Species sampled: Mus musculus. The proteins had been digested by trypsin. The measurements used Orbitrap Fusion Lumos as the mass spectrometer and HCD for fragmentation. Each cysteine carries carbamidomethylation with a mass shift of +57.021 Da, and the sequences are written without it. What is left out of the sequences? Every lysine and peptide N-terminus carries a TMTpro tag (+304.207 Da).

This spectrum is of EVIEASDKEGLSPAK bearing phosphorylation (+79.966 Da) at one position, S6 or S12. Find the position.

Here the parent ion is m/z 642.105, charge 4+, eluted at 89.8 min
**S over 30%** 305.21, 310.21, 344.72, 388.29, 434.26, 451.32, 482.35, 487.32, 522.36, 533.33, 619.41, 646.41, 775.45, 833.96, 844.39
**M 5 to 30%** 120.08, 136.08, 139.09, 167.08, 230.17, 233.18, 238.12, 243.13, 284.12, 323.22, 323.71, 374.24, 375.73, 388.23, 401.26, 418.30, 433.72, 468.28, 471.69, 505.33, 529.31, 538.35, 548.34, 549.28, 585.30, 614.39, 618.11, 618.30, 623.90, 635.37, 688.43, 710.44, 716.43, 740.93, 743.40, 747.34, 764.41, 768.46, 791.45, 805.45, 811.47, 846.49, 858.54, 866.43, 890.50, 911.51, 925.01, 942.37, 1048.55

Agreement with b_8 2+ at 740.93, b_9 2+ at 805.45 and b_10 2+ at 833.96 is found for S12 but not for S6. The site is S12, that is, EVIEASDKEGLS(+79.97)PAK.

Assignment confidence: 0.99
Ion assignments: 243.13 is internal IE, 305.21 is whole tag, 310.21 is y_3 2+, 344.72 is y_4-H3PO4 2+, 401.26 is y_5-H3PO4 2+, 434.26 is b_1, 451.32 is y_1, 505.33 is a_2, 522.36 is y_2, 533.33 is b_2, 548.34 is internal DK, 619.41 is y_3, 635.37 is internal SDK, 646.41 is b_3, 688.43 is y_4-H3PO4, 710.44 is y_8-H3PO4 2+, 740.93 is b_8 2+, 764.41 is internal SDKE, 775.45 is b_4, 805.45 is b_9 2+, 811.47 is y_10-H3PO4 2+, 833.96 is b_10 2+, 846.49 is b_5, 858.54 is y_6-H3PO4, 890.50 is b_11 2+, 911.51 is y_12-H3PO4 2+, 925.01 is b_12-H3PO4 2+, 1048.55 is b_7